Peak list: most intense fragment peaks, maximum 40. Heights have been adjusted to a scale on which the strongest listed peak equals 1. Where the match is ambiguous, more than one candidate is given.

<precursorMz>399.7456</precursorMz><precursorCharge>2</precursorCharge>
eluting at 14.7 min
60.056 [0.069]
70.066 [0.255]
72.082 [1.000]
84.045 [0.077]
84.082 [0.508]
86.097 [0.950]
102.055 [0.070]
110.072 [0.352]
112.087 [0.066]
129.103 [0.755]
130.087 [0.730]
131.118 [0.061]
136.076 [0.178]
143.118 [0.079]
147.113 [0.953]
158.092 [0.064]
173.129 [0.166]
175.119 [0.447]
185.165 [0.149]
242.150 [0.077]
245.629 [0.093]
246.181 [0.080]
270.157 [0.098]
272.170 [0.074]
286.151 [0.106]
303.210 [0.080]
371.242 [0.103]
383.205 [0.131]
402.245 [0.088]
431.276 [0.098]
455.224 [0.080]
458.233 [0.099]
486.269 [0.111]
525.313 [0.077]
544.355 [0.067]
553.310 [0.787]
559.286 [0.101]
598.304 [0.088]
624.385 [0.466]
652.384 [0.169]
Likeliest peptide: RELPGVK (confidence 80%)
Measured neutral mass: 797.477 Da
Fragment assignments:
* 70.066 = immonium P
* 72.082 = immonium V
* 84.045 = immonium E-H2O
* 84.082 = immonium K-NH3
* 86.097 = immonium L/I
* 102.055 = immonium E
* 112.087 = immonium R-NH3
* 129.103 = y1-H2O
* 130.087 = y1-NH3
* 147.113 = y1
* 246.181 = y2
* 286.151 = b2
* 371.242 = a3
* 525.313 = a5
* 553.310 = b5
* 624.385 = a6
* 652.384 = b6

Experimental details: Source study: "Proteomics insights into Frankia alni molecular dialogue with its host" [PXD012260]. Organism: Frankia alni ACN14a. Sample details: strain: ACN14a. The enzyme used for digestion was trypsin. Instrument: Q Exactive.